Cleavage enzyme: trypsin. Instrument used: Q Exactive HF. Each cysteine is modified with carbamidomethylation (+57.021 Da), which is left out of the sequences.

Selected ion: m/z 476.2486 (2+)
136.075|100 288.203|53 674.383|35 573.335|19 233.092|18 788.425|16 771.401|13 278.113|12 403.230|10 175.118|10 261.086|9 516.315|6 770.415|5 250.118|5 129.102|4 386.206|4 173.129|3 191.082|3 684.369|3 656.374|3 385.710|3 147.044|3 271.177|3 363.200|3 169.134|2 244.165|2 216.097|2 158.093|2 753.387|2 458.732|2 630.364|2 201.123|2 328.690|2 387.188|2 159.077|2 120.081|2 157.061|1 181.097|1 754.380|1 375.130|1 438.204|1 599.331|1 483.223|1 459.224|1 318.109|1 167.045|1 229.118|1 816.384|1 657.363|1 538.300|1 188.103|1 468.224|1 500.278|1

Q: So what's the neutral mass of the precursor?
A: With 1.00728 as the proton mass, (m/z − 1.00728) × 2 = 950.483 Da.

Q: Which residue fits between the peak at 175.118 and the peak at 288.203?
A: The interval measures 113.085 and matches leucine or isoleucine (L/I), residue mass 113.084.

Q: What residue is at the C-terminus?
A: Arginine [R].

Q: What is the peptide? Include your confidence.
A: YNTGIDLR
Confidence: 99%
Runners-up: none close

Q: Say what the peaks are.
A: 175.118 is y1 +R, 288.203 is y2 +L, 403.230 is y3 +D, 516.315 is y4 +I, 573.335 is y5 +G, 674.383 is y6 +T, 788.425 is y7 +N, 278.113 is b2 +YN, 158.093 is y1-NH3, 271.177 is y2-NH3, 386.206 is y3-NH3, 656.374 is y6-H2O, 328.690 is y6-H2O 2+, 770.415 is y7-H2O, 771.401 is y7-NH3, 385.710 is y7-H2O 2+, 261.086 is b2-NH3, 250.118 is a2, 159.077 is int TG, 188.103 is int NT-CO, 201.123 is int ID-CO, 216.097 is int NT, 229.118 is int ID, 387.188 is int TGID, 136.075 is Y immonium

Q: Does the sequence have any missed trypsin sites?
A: None.

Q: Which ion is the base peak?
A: The ion Y immonium gives the peak at m/z 136.075; it corresponds to the immonium ion of tyrosine.

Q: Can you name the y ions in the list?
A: y1, y2, y3, y4, y5, y6 and y7.

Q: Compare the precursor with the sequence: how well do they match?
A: The computed m/z is 476.2483; the error is therefore +0.5 ppm.